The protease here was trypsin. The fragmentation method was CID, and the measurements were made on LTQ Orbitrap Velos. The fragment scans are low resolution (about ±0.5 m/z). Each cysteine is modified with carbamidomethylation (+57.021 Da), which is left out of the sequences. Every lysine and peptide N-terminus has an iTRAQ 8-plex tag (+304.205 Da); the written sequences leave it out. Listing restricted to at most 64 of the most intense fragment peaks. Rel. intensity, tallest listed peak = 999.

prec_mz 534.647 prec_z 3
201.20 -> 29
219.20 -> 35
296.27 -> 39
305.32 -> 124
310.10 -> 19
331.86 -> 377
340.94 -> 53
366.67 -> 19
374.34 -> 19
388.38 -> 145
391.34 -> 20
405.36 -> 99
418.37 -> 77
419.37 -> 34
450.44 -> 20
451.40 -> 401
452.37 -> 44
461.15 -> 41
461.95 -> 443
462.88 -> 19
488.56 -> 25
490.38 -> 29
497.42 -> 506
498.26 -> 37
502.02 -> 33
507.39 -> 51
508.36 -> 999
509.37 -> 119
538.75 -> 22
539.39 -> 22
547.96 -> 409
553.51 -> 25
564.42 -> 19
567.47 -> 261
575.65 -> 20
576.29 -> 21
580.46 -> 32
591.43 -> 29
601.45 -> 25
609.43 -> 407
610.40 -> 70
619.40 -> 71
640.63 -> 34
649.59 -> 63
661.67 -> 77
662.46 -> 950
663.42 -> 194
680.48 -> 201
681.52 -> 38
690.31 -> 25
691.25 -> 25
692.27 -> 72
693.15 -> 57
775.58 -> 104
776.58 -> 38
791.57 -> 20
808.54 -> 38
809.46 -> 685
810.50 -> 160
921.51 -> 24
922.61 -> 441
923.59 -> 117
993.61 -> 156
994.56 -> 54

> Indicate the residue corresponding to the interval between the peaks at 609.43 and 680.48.
The peaks are 71.05 apart, matching alanine (A) with residue mass 71.04.

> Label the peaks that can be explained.
ion	m/z
y1 +K	451.40
y2 +G	508.36
y3 +T	609.43
y3 2+	305.32
y4 +A	680.48
y4 2+	340.94
b1 +I	418.37
b3 +DE	662.46
b4 +F	809.46
b4 2+	405.36
b5 +L	922.61
b5 2+	461.95
b6 +A	993.61
b6 2+	497.42
b7 2+ +T	547.96
y2-H2O	490.38
y3-H2O	591.43
y5-H2O	775.58
y5-H2O 2+	388.38
b8-H2O 2+	567.47
b3 2+ or y4-H2O 2+	331.86
y1 iso1	452.37
y2 iso1	509.37
y3 iso1	610.40
b3 iso1	663.42
y4 iso1	681.52
y5-H2O iso1	776.58
b4 iso1	810.50
b5 iso1	923.59
b6 iso1	994.56

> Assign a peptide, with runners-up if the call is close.
IDEFLATGK (prob. 99%)